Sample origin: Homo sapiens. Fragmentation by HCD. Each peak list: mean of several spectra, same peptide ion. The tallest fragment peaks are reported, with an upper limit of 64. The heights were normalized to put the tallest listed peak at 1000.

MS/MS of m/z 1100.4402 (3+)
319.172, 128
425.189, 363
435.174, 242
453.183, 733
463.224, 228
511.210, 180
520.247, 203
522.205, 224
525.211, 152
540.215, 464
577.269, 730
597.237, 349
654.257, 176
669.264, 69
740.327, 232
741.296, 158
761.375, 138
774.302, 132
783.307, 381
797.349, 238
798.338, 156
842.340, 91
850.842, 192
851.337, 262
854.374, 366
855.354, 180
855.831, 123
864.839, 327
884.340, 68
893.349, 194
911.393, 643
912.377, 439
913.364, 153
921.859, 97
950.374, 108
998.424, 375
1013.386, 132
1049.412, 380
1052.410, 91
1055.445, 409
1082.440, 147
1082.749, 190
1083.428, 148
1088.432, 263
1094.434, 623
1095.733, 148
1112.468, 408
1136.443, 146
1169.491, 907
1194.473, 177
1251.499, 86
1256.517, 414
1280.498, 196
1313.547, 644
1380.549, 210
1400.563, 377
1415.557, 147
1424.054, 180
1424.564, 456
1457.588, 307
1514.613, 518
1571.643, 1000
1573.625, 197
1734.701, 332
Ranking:
1. GSGGGHSGGSGGGHSGGSGGNYGGGSGSGGGSGGGYGGGSGSR (confident, 99%)
Bond coverage: 30 of 42
Taxon: Homo sapiens
Annotated peaks: 319.172 [y3], 425.189 [a6], 435.174 [b6-H2O], 453.183 [b6], 463.224 [y5], 520.247 [y6], 522.205 [b7-H2O], 525.211 [b14++], 540.215 [b7], 577.269 [y7], 597.237 [b8], 654.257 [b9], 669.264 [b18++], 740.327 [y8], 741.296 [b10], 774.302 [b21-H2O++], 783.307 [b21++], 797.349 [y9], 854.374 [y10], 855.831 [b22-H2O++], 864.839 [b22++], 884.340 [b23-H2O++], 893.349 [b23++], 911.393 [y11], 921.859 [b24++], 950.374 [b25++], 998.424 [y12], 1013.386 [b27-H2O++], 1049.412 [b14], 1052.410 [y41+++], 1055.445 [y13], 1082.440 [y28++], 1094.434 [b29++], 1112.468 [y14], 1136.443 [b15], 1169.491 [y15], 1194.473 [y30++], 1251.499 [y32++], 1256.517 [y16], 1280.498 [b35++], 1313.547 [y17], 1380.549 [y36++], 1400.563 [y18], 1415.557 [y37-NH3++], 1424.054 [y37++], 1424.564 [y37++ 13C], 1457.588 [y19], 1514.613 [y20], 1571.643 [y21], 1734.701 [y22]